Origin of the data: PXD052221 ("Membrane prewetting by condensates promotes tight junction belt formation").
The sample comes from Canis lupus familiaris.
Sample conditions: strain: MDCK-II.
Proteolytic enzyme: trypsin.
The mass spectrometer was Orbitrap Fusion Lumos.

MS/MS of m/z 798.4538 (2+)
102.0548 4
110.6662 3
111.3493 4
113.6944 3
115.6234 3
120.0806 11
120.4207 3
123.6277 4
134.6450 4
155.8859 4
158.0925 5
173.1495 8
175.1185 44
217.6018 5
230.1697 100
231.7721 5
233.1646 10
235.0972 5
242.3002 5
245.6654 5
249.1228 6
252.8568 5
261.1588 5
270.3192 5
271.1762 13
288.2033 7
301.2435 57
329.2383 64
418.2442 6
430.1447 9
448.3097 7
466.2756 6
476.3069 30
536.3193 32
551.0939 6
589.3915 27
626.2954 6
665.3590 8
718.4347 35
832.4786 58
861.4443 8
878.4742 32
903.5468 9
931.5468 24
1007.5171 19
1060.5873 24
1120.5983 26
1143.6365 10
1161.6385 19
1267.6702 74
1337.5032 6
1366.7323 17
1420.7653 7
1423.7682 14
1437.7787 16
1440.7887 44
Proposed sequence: [TMT6plex]-VFLENVETFIR
Estimated confidence: very strong, 99%
Also possible: none found
Chemical formula: C72[13C]4H119N16[15N]O20
Share of listed intensity explained: 78%
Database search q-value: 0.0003
Assigned peaks:
102.0548 4 imm E
110.6662 3 none
111.3493 4 none
113.6944 3 none
115.6234 3 none
120.0806 11 imm F
120.4207 3 none
123.6277 4 none
134.6450 4 none
155.8859 4 none
158.0925 5 y1-NH3
173.1495 8 none
175.1185 44 y1
217.6018 5 none
230.1697 100 tag ion
231.7721 5 none
233.1646 10 FL-CO internal
235.0972 5 none
242.3002 5 none
245.6654 5 none
249.1228 6 TF internal
252.8568 5 none
261.1588 5 FL internal
270.3192 5 none
271.1762 13 y2-NH3
288.2033 7 y2
301.2435 57 a1
329.2383 64 b1
418.2442 6 y3-NH3
430.1447 9 none
448.3097 7 a2
466.2756 6 none
476.3069 30 b2
536.3193 32 y4
551.0939 6 none
589.3915 27 b3
626.2954 6 none
665.3590 8 y5
718.4347 35 b4
832.4786 58 b5
861.4443 8 y7-NH3
878.4742 32 y7
903.5468 9 a6
931.5468 24 b6
1007.5171 19 y8
1060.5873 24 b7
1120.5983 26 y9
1143.6365 10 none
1161.6385 19 b8
1267.6702 74 y10
1337.5032 6 none
1366.7323 17 none
1420.7653 7 none
1423.7682 14 none
1437.7787 16 none
1440.7887 44 none